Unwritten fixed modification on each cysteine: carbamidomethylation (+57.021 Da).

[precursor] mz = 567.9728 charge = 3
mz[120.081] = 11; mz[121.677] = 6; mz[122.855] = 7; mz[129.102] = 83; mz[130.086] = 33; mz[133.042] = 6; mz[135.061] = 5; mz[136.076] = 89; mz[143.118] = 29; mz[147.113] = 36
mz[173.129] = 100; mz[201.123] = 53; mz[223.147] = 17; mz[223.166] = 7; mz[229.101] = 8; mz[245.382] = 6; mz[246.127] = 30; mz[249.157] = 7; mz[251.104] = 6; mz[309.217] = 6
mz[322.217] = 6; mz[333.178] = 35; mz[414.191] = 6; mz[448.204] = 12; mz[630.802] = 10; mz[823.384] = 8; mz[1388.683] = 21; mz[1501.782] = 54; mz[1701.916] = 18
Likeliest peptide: SLLKELDRALDDGEK
Confidence: 0.90
Formula: C72H124N20O27
Explained intensity: 61%
Cleavages seen: 6 of 14
From protein: Chaperone protein DnaJ (dnaJ-2, A0A060HJC0)
Neutral mass: 1700.897 Da
Annotation: a2 173.129, y1-H2O 129.102, y13 1501.782, b2 201.123, y1 147.113, y3 333.178, y1-NH3 130.086, y12 1388.683, y4 448.204, y11 2+ 630.802

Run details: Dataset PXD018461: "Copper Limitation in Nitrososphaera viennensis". The sample comes from Nitrososphaera viennensis EN76. Sample details: strain: EN76; material: cells; treatment: copper limitation (TETA chelator); time: 13 days; extract: TRIzol protein extract. Proteolytic enzyme: trypsin. Mass spectrometer used: Q Exactive Plus. Peaks come from MaxQuant's processed lists, in which most multiply charged fragments are given as 1+.